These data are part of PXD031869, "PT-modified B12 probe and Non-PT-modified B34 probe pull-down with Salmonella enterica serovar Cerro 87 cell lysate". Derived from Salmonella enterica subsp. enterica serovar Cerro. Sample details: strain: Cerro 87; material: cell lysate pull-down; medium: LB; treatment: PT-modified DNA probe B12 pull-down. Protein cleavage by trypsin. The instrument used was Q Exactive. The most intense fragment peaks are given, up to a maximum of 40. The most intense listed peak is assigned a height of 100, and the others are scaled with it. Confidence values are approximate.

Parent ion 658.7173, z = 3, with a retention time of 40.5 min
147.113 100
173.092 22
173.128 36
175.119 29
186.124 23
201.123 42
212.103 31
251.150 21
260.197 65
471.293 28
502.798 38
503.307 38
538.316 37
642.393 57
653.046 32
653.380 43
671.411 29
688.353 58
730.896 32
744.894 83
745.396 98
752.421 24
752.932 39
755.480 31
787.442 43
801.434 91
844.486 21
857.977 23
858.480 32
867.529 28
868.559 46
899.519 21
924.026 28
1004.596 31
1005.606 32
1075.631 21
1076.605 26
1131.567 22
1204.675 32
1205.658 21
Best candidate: KGTAISLVEAHDH[Oxidation]LLLLK (0.70)
Measured neutral mass: 1973.130 Da
Fragment matches: 147.113 y1, 173.092 internal-TA, 173.128 internal-IS-28, 186.124 b2, 201.123 internal-IS, 260.197 y2, 471.293 b5, 502.798 y8^2, 538.316 y9^2, 653.046 precursor-17^3, 653.380 precursor-17^3+i, 671.411 b7, 688.353 b13^2, 744.894 b14^2, 745.396 b14^2+i, 801.434 b15^2, 844.486 y15^2, 857.977 b16^2, 858.480 b16^2+i, 867.529 y7, 899.519 b9, 1004.596 y8, 1005.606 y8+i, 1075.631 y9, 1204.675 y10